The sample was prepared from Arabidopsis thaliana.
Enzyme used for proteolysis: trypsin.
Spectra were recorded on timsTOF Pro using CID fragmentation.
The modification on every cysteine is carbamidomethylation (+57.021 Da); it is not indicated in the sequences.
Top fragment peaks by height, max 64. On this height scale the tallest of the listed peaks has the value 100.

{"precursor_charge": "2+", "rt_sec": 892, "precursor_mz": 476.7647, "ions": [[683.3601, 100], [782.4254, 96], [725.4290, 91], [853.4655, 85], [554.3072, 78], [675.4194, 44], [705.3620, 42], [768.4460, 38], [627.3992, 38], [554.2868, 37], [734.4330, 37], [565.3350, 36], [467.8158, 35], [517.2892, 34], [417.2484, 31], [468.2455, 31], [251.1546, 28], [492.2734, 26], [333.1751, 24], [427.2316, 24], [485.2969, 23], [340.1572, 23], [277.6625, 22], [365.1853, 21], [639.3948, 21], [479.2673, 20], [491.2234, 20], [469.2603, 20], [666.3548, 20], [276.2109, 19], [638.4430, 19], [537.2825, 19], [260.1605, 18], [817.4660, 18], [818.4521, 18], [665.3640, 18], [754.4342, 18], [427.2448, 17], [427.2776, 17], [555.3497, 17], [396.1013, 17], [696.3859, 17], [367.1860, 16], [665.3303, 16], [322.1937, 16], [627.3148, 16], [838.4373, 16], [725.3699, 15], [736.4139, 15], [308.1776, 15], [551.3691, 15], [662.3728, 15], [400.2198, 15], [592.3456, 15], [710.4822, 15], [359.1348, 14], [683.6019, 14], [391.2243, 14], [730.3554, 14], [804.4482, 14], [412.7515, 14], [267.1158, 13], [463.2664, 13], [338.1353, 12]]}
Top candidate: VAVEHLER [0.70]; else VAVEHEIR [0.05]
More than one peptide fits the precursor and some of the fragments.
Marked peaks for the leading candidate: {"417.2484": "y3", "554.3072": "y4", "277.6625": "y4++", "683.3601": "y5", "782.4254": "y6", "853.4655": "y7", "427.2316": "y7++", "400.2198": "y3-NH3", "537.2825": "y4-NH3", "665.3303": "y5-H2O", "333.1751": "y5-H2O++", "468.2455": "parent-NH3++", "479.2673": "int. VEHL"}